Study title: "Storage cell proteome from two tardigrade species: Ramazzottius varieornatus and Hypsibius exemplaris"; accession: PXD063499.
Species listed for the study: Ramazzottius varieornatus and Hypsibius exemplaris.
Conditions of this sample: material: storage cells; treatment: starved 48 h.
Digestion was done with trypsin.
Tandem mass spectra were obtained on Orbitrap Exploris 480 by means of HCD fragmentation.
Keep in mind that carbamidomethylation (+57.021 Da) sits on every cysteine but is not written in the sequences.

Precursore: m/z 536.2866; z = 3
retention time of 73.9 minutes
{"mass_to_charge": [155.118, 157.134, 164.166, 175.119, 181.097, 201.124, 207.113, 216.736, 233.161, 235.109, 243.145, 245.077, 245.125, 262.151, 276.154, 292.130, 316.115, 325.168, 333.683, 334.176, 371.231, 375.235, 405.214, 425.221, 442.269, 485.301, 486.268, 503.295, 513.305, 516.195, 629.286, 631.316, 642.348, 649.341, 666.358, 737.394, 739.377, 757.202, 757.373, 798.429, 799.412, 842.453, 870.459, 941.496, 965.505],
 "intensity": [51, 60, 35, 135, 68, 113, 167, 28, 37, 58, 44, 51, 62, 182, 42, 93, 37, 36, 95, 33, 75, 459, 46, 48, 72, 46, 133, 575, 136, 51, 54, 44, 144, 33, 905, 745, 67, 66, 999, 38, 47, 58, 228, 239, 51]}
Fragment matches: 757.37 is b7, 666.36 is y5, 737.39 is y6, 503.30 is y4, 375.24 is y3, 941.50 is b9, 870.46 is b8, 262.15 is y2, 207.11 is int. AY-CO, 642.35 is b6, 513.31 is b5, 175.12 is y1, 486.27 is y4-NH3, 201.12 is int. LS, 333.68 is y5^2, 292.13 is int. YQ, 371.23 is b3, 442.27 is b4, 245.13 is y2-NH3, 235.11 is int. AY, 245.08 is int. ED, 965.51 is y8, 405.21 is int. YQL, 243.15 is y4-H2O^2, 316.12 is int. AED, 325.17 is y5-NH3^2
Candidate: KIEAAEDIAYQLSR
Match confidence: tentative
Next best: KLEAAEDIAYQLSR [tentative]